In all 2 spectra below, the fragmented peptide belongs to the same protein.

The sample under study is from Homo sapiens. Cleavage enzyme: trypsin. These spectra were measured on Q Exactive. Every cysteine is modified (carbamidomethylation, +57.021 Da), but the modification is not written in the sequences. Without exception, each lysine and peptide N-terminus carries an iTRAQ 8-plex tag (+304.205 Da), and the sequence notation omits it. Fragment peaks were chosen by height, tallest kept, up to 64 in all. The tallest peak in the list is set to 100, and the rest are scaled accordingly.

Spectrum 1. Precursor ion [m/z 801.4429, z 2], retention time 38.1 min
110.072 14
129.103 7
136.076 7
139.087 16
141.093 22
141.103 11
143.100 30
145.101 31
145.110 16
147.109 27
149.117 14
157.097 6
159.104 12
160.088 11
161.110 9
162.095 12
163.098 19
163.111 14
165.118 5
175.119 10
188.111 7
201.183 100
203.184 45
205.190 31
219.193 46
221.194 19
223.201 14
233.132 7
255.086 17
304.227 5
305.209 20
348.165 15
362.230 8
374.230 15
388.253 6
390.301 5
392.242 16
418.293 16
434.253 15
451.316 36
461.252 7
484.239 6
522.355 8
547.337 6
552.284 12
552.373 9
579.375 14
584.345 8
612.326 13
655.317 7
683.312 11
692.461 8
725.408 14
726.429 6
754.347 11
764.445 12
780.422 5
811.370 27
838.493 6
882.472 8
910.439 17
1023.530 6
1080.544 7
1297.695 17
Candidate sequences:
1. SCMAGVLGAK (0.90)
Fragment annotation:
305.209 → tag ion
392.242 → b1
451.316 → y1
522.355 → y2
579.375 → y3
655.317 → a3
683.312 → b3
692.461 → y4
754.347 → b4
811.370 → b5
910.439 → b6
1023.530 → b7
1080.544 → b8

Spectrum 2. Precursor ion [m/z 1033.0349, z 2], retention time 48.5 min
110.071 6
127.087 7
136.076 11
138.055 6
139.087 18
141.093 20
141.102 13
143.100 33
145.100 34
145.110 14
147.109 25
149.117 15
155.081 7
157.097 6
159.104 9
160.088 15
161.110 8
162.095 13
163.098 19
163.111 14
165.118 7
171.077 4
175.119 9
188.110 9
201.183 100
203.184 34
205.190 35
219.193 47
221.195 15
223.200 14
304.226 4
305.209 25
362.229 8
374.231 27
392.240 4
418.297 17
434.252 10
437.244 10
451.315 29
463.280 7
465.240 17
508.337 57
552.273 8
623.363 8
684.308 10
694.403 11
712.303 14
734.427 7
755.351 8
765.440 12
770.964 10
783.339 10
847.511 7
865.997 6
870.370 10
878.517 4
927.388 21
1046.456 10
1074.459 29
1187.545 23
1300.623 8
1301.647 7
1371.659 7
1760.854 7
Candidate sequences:
1. CSCASGFLLAADGK (0.99)
Fragment annotation:
305.209 → tag ion
437.244 → a1
451.315 → y1
465.240 → b1
508.337 → y2
552.273 → b2
623.363 → y3
684.308 → a3
694.403 → y4
712.303 → b3
765.440 → y5
783.339 → b4
870.370 → b5
878.517 → y6
927.388 → b6
1074.459 → b7
1187.545 → b8
1300.623 → b9
1371.659 → b10

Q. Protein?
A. Fibulin-2 (FBLN2, P98095).

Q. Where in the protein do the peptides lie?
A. SCMAGVLGAK (488-497), CSCASGFLLAADGK (926-939).

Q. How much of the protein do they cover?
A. They cover 2% of the protein, 24 of its 1184 residues.